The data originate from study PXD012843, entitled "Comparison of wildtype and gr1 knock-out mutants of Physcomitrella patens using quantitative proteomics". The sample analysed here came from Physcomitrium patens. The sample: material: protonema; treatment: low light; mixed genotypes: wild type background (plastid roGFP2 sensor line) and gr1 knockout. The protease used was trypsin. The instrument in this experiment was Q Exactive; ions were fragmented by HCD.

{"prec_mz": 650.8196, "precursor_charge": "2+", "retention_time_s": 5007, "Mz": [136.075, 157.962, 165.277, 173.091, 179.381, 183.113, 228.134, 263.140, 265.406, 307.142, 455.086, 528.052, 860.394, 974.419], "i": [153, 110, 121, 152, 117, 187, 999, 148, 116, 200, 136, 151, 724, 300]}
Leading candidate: LNVNPGGNLDC[Carbamidomethyl]K
Probability correct: 90%
Other candidates: n/a
Mods: carbamidomethylation on C11 | Formula: C53H89N17O19S | Matched intensity: 61% | Cleavages seen: 4 of 11 | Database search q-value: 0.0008 | Protein match: Chitin-binding type-1 domain-containing protein (LOC112283224, A0A2K1KDT1) | Residues: 286-297 | Species: Physcomitrium patens | Neutral mass: 1299.625 Da | Order not fixed by the main ion series: L1-N2, P5-D10, C11-K12
What each peak is:
- 307.142: y(2)+
- 860.394: y(8)+
- 974.419: y(9)+
- 228.134: b(2)+